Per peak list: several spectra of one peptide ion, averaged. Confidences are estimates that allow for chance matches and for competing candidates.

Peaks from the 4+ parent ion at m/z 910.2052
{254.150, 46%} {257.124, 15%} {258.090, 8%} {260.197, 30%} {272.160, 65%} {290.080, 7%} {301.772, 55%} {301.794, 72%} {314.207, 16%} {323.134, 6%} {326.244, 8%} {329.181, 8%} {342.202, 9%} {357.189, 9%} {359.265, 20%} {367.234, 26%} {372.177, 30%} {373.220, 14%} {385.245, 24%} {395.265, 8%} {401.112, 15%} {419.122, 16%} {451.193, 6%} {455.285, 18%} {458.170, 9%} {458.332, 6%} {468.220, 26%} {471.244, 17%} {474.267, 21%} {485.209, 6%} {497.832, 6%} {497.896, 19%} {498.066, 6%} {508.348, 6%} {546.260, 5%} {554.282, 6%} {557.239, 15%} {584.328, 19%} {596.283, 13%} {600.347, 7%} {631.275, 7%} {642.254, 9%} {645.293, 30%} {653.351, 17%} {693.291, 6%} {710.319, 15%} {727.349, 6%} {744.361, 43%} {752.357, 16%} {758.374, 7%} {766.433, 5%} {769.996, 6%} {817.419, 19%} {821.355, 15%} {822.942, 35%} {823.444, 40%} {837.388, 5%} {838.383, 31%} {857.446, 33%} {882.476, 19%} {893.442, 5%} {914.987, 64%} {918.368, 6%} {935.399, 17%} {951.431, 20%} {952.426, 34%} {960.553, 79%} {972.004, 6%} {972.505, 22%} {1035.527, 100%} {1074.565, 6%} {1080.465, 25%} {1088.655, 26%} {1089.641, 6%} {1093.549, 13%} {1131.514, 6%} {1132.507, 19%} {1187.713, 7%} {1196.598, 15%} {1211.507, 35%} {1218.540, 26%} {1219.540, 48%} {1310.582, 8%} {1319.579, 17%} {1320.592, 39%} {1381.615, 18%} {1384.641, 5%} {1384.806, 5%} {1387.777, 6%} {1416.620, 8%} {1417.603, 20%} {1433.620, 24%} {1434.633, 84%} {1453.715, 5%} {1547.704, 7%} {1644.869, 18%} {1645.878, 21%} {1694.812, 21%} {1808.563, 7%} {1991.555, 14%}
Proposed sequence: IVLEEC[Carbamidomethyl]LPNQQQNQN[Deamidated]PSPC[Carbamidomethyl]AEVKPNAGYVVLK
Posterior probability: 0.50
Other contenders: IVLEEC[Carbamidomethyl]LPNQQQN[Deamidated]QNPSPC[Carbamidomethyl]AEVKPNAGYVVLK (confidence 0.45)
The peaks do not settle the modification site.
Species: Escherichia coli
Annotated peaks, taking the likeliest candidate: 260.197 = y2; 326.244 = b3; 342.202 = int. VLE; 359.265 = y3; 372.177 = int. LEE; 401.112 = int. EEC[Carbamidomethyl]-H2O; 419.122 = int. EEC[Carbamidomethyl]; 455.285 = b4; 458.170 = int. PC[Carbamidomethyl]AE; 458.332 = y4; 468.220 = int. PNQQ; 471.244 = int. VLEE; 557.239 = int. PC[Carbamidomethyl]AEV; 584.328 = b5; 596.283 = int. PNQQQ; 642.254 = int. PSPC[Carbamidomethyl]AE; 710.319 = int. PNQQQN; 744.361 = b6; 822.942 = y15²⁺; 823.444 = y15²⁺ 13C; 857.446 = b7; 914.987 = y17²⁺; 960.553 = y9; 972.505 = y18²⁺; 1088.655 = y10; 1089.641 = y10 13C; 1093.549 = y20²⁺; 1187.713 = y11; 1196.598 = b10; 1387.777 = y13; 1644.869 = y15; 1645.878 = y15 13C; 1694.812 = b14

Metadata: The sample material stems from Escherichia coli. Precursor fragmentation: HCD.